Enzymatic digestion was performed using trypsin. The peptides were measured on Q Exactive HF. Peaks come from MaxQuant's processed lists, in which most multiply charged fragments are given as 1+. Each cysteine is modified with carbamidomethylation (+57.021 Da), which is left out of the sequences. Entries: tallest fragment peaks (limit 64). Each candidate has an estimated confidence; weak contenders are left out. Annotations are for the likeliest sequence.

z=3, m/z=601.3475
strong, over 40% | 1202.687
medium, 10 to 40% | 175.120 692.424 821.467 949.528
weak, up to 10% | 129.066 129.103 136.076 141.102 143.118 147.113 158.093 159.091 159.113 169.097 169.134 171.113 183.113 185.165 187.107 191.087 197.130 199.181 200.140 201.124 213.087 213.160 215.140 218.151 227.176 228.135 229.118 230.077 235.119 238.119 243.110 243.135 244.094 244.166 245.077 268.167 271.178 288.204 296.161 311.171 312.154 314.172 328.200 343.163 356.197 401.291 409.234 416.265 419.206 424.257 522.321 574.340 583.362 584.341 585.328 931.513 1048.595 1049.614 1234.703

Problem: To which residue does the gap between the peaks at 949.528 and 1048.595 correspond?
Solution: Delta = 99.067; match: valine (V) (residue mass 99.068).

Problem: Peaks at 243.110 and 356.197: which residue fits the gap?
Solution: For a gap of 113.087, the match is leucine or isoleucine (L/I), with residue mass 113.084.

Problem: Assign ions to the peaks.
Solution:
ion	m/z
b(2)	129.066
y(2)-H2O	235.119
b(3)	243.110
a(4)	328.200
b(4)	356.197
y(3)	409.234
y(4)	522.321
y(10)++	574.340
y(6)	692.424
y(7)	821.467
y(8)-H2O	931.513
y(8)	949.528
y(9)	1048.595
y(11)	1234.703

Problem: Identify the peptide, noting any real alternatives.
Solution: AGNLLVSVVQEGLLRPH
P(correct): 0.99